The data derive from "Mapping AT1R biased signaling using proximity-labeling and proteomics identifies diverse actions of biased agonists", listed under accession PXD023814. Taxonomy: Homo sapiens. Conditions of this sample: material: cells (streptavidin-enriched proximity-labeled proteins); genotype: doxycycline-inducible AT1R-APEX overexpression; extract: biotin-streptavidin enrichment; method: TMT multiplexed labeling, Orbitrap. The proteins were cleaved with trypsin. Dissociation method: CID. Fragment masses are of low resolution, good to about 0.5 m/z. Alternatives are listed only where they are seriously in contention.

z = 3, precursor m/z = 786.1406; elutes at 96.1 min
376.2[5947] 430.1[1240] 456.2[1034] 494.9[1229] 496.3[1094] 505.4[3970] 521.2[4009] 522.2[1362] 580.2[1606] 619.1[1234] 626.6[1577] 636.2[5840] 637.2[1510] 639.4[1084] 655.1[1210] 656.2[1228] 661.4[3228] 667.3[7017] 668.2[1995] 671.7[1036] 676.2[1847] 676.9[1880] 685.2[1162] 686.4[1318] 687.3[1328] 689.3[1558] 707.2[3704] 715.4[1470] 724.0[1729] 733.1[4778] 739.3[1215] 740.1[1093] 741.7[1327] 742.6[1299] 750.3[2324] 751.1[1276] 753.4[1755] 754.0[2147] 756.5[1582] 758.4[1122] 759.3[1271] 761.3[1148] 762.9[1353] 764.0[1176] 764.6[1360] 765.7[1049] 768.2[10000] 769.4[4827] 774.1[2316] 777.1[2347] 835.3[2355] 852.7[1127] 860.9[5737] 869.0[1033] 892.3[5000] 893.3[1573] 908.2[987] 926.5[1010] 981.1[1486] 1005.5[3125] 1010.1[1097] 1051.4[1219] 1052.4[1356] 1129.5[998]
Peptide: [TMT6plex]-LLLGLLQAGGSVLGQAMEK[TMT6plex]
Confidence in the match: 99%
Modified residues: a TMT 6/10/11-plex tag on the N-terminus and a TMT 6/10/11-plex tag on K19 | Formula: C100[13C]8H188N24[15N]2O29S | Calculated monoisotopic mass: 2355.3965 Da | Backbone bonds with an ion: 9 of 18 | Source protein: Lanosterol 14-alpha demethylase (CYP51A1, Q16850) | Location: 8-26 | Precursor neutral mass: 2355.400 Da | Specificity: one end was not made by the enzyme | Residues the ladder does not order: L1-L2, L3-L5, L6-V12
Ions assigned:
* 376.2 = y1
* 456.2 = b2
* 505.4 = y2
* 636.2 = y3
* 637.2 = y3 13C
* 667.3 = b12-H2O²⁺
* 689.3 = y4-H2O or y12²⁺
* 707.2 = y4
* 733.1 = b13²⁺
* 739.3 = b5
* 761.3 = b14²⁺
* 835.3 = y5
* 860.9 = b16²⁺
* 892.3 = y6
* 893.3 = y6 13C
* 926.5 = b17²⁺
* 1005.5 = y7